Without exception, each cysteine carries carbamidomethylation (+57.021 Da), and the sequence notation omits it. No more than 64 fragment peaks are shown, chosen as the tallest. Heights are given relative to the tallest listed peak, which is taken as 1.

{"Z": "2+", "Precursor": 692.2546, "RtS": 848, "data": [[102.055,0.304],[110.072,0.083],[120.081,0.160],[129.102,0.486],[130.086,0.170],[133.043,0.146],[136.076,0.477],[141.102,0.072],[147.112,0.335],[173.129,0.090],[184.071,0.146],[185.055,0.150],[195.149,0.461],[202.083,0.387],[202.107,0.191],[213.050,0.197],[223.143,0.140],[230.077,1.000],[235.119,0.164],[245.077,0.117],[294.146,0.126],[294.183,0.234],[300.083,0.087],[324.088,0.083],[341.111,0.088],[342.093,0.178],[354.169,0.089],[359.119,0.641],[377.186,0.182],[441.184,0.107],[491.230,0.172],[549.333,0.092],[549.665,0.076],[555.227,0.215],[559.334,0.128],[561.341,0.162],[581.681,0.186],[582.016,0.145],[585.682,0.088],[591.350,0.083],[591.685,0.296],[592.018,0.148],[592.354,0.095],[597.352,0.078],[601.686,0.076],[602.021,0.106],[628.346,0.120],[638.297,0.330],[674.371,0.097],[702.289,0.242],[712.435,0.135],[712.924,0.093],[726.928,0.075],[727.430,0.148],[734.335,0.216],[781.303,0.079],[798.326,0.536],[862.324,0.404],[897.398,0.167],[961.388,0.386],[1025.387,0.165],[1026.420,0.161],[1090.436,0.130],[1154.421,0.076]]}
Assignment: NDEYCFNM[+15.9949]M[+15.9949]K
Probability correct: 99%
Modified residues: oxidation on M8 and oxidation on M9 | Molecular formula: C56H82N14O21S3 | Calculated monoisotopic mass: 1382.4941 Da | Share of listed intensity explained: 60% | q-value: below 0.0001 | Order not fixed by the main ion series: N1-D2
Peak identities:
immonium E 102.06
immonium F 120.08
y1-H2O 129.10
y1-NH3 130.09
immonium C(cam) 133.04
immonium Y 136.08
y1 147.11
a2 202.08
b2-NH3 213.05
b2 230.08
y2 294.15
b3-H2O 341.11
b3-NH3 342.09
b3 359.12
y3-CH4SO 377.19
y3 441.18
y4-CH4SO 491.23
y4 555.23
y5-CH4SO 638.30
y5 702.29
y6-CH4SO 798.33
y6 862.32
y7-CH4SO 961.39
y7 1025.39
y8-CH4SO 1090.44
y8 1154.42

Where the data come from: The digest was prepared with trypsin. Instrument of acquisition: Orbitrap Exploris 480.